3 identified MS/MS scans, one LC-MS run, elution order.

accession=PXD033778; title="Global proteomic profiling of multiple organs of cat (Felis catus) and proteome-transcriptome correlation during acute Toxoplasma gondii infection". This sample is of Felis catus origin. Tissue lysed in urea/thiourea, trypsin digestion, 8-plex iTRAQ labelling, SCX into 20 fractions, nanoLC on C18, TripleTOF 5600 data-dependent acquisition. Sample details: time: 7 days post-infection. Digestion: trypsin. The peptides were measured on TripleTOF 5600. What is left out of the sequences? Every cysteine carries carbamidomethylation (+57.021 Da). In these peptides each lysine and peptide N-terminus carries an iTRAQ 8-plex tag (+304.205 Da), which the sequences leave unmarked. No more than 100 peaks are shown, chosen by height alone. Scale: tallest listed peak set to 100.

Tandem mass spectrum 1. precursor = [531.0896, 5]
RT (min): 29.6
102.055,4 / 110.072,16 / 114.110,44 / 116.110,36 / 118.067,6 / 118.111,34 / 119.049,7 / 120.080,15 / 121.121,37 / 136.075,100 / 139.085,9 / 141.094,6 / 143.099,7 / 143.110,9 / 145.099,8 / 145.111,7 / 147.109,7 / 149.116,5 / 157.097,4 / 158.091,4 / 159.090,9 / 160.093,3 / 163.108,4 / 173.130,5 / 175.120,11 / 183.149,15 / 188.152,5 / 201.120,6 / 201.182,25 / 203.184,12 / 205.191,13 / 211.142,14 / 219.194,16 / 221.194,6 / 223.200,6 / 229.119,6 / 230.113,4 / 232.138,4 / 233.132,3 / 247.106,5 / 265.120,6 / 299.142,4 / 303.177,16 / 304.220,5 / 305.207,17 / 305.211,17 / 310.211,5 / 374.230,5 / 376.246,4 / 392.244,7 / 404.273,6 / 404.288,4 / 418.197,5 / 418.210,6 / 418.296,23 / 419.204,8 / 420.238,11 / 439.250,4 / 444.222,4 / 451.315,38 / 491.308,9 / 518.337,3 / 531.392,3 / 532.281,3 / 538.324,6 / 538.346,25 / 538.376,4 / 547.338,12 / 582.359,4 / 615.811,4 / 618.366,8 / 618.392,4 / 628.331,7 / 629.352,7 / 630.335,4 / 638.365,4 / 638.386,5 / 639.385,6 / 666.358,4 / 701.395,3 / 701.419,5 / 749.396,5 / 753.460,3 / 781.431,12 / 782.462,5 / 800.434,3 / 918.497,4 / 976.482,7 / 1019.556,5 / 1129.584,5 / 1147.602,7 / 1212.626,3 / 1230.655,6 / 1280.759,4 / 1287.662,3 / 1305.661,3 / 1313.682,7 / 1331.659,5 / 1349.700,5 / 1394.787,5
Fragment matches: 102.055 Imm-E, 110.072 Imm-H, 114.110 reporter ion, 116.110 reporter ion, 118.111 reporter ion, 121.121 reporter ion, 136.075 Imm-Y, 305.211 tag ion, 310.211 internal-PLV, 418.296 b1, 451.315 y1, 538.346 y2, 547.338 b2, 615.811 b8-H2O 2+, 618.366 b3, 666.358 b9-H2O 2+, 701.419 y3, 781.431 b4, 918.497 b5, 976.482 y5-NH3, 1019.556 b6, 1129.584 b7-H2O, 1147.602 b7, 1230.655 b8-H2O, 1349.700 b9
Call: LEAYHTQTTPLVEYYSK
Confidence: 99%
Order taken from the database: P10-Y14

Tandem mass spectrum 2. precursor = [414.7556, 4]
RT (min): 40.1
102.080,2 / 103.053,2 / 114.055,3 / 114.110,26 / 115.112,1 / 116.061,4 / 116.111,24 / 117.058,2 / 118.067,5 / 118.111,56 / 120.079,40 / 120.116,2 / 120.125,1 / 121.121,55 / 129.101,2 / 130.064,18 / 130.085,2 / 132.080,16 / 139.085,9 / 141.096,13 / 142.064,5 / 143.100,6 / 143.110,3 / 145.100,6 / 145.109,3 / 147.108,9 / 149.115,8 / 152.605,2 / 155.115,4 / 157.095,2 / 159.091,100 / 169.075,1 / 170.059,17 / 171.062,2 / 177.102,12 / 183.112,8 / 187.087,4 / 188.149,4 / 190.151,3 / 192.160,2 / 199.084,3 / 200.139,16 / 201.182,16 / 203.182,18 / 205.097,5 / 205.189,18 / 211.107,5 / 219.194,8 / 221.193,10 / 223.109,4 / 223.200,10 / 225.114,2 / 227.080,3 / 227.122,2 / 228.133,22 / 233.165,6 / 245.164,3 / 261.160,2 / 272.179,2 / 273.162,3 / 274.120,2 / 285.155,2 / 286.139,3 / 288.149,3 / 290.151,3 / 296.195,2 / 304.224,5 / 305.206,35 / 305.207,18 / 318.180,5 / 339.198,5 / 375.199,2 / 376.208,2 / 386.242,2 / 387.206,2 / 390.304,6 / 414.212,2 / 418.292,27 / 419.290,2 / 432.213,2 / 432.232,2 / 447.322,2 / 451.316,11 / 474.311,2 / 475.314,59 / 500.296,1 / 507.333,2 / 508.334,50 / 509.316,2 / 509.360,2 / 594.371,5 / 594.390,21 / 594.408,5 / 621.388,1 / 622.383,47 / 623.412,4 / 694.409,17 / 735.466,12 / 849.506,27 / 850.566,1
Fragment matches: 114.110 reporter ion, 115.112 reporter ion, 116.111 reporter ion, 118.111 reporter ion, 120.116 reporter ion, 121.121 reporter ion, 159.091 Imm-W, 177.102 internal-GF-CO, 200.139 internal-IN-CO, 205.097 internal-GF, 228.133 internal-IN, 233.165 internal-FI-CO, 261.160 internal-FI, 305.207 tag ion, 318.180 internal-GFI, 339.198 y3-NH3 2+, 375.199 internal-FIN, 390.304 a1, 414.212 internal-NIW, 418.292 b1, 447.322 a2, 451.316 y1, 475.314 b2, 508.334 y2, 594.390 a3, 622.383 b3, 694.409 y3, 735.466 b4, 849.506 b5
Call: LGFINIWGK
Confidence: 99%
Order taken from the database: none

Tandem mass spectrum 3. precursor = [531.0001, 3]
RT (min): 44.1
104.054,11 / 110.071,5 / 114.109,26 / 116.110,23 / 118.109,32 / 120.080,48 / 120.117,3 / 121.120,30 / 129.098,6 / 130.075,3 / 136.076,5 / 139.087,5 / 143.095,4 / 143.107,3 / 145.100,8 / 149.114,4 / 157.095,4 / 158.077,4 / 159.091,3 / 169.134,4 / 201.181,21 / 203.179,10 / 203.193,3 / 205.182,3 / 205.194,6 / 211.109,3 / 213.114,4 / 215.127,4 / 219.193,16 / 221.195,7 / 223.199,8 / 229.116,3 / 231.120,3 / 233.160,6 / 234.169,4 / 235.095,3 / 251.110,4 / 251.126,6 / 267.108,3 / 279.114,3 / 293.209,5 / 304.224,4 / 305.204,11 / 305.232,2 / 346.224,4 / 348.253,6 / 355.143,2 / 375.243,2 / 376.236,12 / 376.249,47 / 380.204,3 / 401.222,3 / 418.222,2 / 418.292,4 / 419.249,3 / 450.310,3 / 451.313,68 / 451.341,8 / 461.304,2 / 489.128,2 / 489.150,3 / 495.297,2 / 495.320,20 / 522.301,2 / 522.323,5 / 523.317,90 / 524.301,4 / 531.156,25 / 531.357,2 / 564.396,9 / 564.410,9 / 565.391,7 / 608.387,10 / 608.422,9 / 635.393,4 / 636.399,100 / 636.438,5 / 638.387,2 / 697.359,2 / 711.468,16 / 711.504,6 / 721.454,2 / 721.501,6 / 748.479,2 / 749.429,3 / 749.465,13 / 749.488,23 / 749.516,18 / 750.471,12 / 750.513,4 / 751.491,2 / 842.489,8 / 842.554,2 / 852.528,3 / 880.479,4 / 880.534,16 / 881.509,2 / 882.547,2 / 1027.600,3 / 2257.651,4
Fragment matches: 104.054 Imm-M, 114.109 reporter ion, 116.110 reporter ion, 118.109 reporter ion, 120.117 reporter ion, 121.120 reporter ion, 279.114 internal-MF, 348.253 a1, 376.249 b1, 451.313 y1, 495.320 a2, 523.317 b2, 564.396 y2, 608.387 y7 2+, 636.399 b3, 711.468 y3, 749.488 b4, 852.528 a5, 880.534 b5, 1027.600 b6
Call: AFLLMFIK
Confidence: 99%
Order taken from the database: none